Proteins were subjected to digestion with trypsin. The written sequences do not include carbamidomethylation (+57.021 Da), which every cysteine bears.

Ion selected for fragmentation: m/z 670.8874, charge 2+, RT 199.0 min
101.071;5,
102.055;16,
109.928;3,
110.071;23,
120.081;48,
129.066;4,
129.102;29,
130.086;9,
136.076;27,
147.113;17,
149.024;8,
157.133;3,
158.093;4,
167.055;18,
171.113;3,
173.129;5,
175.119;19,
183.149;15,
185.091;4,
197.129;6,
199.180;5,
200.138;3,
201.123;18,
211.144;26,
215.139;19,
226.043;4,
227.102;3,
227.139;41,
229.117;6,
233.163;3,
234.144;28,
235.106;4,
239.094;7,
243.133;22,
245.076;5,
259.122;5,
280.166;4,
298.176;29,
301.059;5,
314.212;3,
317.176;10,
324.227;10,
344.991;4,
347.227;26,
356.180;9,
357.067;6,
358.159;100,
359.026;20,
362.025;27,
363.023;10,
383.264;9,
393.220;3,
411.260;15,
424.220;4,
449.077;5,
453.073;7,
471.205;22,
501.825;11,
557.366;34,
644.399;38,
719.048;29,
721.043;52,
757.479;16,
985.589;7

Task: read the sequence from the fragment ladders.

The precursor at m/z 670.8874 with charge 2+ has a neutral mass of 1339.760 Da.

From a start of water plus a proton (19.018), the y ions read from the C-terminal end:
y1 147.113: +128.095 = K
y2 234.144: +87.031 = S
y3 347.227: +113.083 = L/I
y5 557.366: +210.139 = a gap, perhaps L/I + P
y6 644.399: +87.033 = S
y7 757.479: +113.080 = L/I
y9 985.589: +228.110 = a gap, perhaps D + L/I, or E + V, or M + P
From: last y ion; to: whole peptide (MH+); difference: 355.18 = a gap of unknown composition

b series, read from the N-terminus, beginning at a proton (1.007):
b 227.139: +226.132 = a gap of unknown composition
b 356.180: +129.041 = E
b 471.205: +115.025 = D

Between the cleavages of b 471.205 and y 757.479, by the precursor mass: 113.09 = L/I

Combined: <gap 226.132>EDLLS<gap 210.139>LSK. These steps give only the mass of each gap. Mass does not tell L from I, so L stands for either.

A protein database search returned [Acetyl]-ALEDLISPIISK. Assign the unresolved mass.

226.132: [Acetyl]-AL, 226.132 by calculation
210.139: PI, 210.137 by calculation
The whole peptide comes to 1339.760 Da, against 1339.760 measured.

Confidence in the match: 0.99
Explained peaks:
102.055 E immonium
129.102 y1-H2O
130.086 y1-NH3
147.113 y1
227.139 b2
234.144 y2
280.166 int. ISP-H2O
298.176 int. ISP
324.227 int. PII
347.227 y3
356.180 b3
358.159 int. LED
411.260 int. LISP
471.205 b4
557.366 y5
644.399 y6
757.479 y7
985.589 y9